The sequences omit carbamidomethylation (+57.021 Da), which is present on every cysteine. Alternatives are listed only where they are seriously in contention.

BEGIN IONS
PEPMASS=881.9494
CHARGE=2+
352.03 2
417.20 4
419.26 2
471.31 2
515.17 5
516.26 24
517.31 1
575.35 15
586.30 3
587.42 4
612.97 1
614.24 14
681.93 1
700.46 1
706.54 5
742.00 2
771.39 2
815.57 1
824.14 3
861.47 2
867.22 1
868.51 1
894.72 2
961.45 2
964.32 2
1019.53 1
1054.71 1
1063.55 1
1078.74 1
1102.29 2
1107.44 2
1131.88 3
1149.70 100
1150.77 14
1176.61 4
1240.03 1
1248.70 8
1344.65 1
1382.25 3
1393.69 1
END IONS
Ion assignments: 1149.70 [y11]; 516.26 [b5-H3PO4]; 575.35 [y11++]; 614.24 [b5]; 1150.77 [y11 13C]; 1248.70 [y12]; 706.54 [y13++]; 515.17 [b4]; 587.42 [y5]; 417.20 [b4-H3PO4]; 1176.61 [b11]; 586.30 [a5]; 419.26 [y3]; 517.31 [b5-H3PO4 13C]; 1344.65 [b13]
Leading candidate: S(ph)LAYVPPSPALPAPFR (99%)
Molecular formula: C81H124N19O23P; Share of listed intensity explained: 83%

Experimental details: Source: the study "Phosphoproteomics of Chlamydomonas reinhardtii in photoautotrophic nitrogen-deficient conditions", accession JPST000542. Experimental condition: organism: Chlamydomonas reinhardtii; material: cells; genotype: tar1-1 mutant; medium: photoautotrophic, nitrogen-deficient, air with 5% CO2. Peptides were generated by digestion with trypsin. Spectrometer: LTQ Orbitrap. Fragment m/z values are accurate only to about 0.5.